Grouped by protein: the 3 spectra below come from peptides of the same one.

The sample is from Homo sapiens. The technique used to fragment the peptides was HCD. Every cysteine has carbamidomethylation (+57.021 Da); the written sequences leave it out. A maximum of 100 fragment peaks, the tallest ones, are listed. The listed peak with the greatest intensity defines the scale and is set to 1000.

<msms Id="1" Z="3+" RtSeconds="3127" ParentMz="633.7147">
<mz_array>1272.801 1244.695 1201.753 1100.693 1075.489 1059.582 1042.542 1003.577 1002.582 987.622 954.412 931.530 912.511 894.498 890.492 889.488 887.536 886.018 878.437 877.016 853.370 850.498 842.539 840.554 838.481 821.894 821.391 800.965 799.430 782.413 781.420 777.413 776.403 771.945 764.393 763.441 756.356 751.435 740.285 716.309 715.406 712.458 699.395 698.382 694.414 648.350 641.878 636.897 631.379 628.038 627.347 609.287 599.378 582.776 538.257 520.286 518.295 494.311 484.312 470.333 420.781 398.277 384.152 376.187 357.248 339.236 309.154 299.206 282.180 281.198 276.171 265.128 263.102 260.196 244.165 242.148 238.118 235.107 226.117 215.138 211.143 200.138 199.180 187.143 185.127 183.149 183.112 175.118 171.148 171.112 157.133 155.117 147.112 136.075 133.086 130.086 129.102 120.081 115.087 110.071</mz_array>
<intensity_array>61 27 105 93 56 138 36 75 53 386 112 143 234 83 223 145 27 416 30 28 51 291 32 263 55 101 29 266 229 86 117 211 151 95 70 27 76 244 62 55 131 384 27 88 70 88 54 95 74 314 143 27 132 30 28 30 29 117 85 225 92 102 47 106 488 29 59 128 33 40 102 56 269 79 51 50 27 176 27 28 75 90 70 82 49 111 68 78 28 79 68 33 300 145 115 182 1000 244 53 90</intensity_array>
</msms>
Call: KAVVNDATIFKLELPLK, 99%
Assigned peaks:
ion	m/z
y1-18	129.102
y3	357.248
y16(2+)	886.018
y8	987.622
y6	712.458
p-17(3+)	628.038
y1	147.112
y15(2+)	850.498
y14(2+)	800.965
y7	840.554
y13(2+)	751.435
imm F	120.081
b9	912.511
b8	799.430
y4	470.333
y1-17	130.086
b6	627.347
b10	1059.582
y5	599.378
b13(2+)	715.406
b3	299.206
b8-18	781.420
y8(2+)	494.311
int(LP-28)	183.149
y10	1201.753
b4	398.277
int(FK)	276.171
y11(2+)	636.897
b14(2+)	771.945
y9	1100.693
y7(2+)	420.781
b2	200.138
b7	698.382
b8-17	782.413
int(KLEL)	484.312
b9-18	894.498
int(TI-28)	187.143
int(AV)	171.112
y2	260.196
int(LP)	211.143
y12(2+)	694.414
b2-17	183.112
y11	1272.801
b12-18(2+)	641.878
b3-18	281.198
b10-17	1042.542
b3-17	282.180
y3-18	339.236
int(FKLE)	518.295
b16(2+)	877.016
int(TI)	215.138
b14-17(2+)	763.441

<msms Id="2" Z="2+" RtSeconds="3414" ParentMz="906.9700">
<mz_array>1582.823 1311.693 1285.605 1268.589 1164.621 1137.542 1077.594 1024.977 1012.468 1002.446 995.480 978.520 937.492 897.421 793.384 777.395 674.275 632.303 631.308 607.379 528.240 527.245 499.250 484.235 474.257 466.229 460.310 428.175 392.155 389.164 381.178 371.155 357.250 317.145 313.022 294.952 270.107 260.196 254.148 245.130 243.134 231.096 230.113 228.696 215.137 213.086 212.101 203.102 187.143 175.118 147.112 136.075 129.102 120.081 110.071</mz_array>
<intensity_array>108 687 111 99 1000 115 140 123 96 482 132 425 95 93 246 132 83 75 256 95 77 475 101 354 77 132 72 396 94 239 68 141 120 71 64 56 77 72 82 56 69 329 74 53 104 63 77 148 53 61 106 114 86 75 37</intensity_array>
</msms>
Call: TEGTLFSVNQEFSLIK, 99%
Assigned peaks:
ion	m/z
y10	1164.621
y11	1311.693
y8	978.520
b5-18	484.235
b2	231.096
b6-18	631.308
b4	389.164
a2	203.102
b4-18	371.155
y9	1077.594
y1	147.112
int(TL)	215.137
y5	607.379
y1-18	129.102
b3-18	270.107
imm F	120.081
y2	260.196
y4	460.310
b2-18	213.086
int(TL-28)	187.143

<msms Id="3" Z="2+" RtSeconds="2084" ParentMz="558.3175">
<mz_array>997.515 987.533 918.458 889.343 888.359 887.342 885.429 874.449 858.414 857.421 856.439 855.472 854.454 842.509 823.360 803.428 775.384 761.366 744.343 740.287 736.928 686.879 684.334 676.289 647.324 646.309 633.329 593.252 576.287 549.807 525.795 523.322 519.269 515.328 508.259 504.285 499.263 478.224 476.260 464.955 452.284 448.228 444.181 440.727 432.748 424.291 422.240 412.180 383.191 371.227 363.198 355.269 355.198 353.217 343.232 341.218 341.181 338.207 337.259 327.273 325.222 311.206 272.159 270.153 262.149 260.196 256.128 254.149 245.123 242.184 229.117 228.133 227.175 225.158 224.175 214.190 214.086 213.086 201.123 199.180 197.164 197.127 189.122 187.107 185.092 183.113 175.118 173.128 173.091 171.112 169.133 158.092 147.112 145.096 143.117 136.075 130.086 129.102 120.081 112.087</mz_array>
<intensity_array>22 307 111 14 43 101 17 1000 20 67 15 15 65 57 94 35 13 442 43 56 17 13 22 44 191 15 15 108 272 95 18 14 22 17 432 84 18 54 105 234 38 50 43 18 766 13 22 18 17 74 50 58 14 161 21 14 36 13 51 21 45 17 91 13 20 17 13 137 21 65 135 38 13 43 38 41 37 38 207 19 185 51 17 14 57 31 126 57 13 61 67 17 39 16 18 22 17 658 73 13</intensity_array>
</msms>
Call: KILNAGAWSR, 99%
Assigned peaks:
ion	m/z
y8	874.449
y7	761.366
y9	987.533
y5	576.287
y6	647.324
y1	175.118
p-17(2+)	549.807
y8-17	857.421
b2	242.184
b3	355.269
b3-18	337.259
y3	448.228
y7-17	744.343
b2-17	225.158
a2	214.190
b2-18	224.175
b4-17	452.284
y4	519.269
y2-17	245.123
a3	327.273
y2	262.149
y1-17	158.092
y8-18	856.439
b5-17	523.322
int(ILN)	341.218
imm R-17	112.087

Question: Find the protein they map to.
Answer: Cullin-5 (CUL5, Q93034).

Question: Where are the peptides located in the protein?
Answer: KAVVNDATIFKLELPLK (374-390), KILNAGAWSR (529-538), TEGTLFSVNQEFSLIK (661-676).

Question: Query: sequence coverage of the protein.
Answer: Covered residues: 43/780 (6%).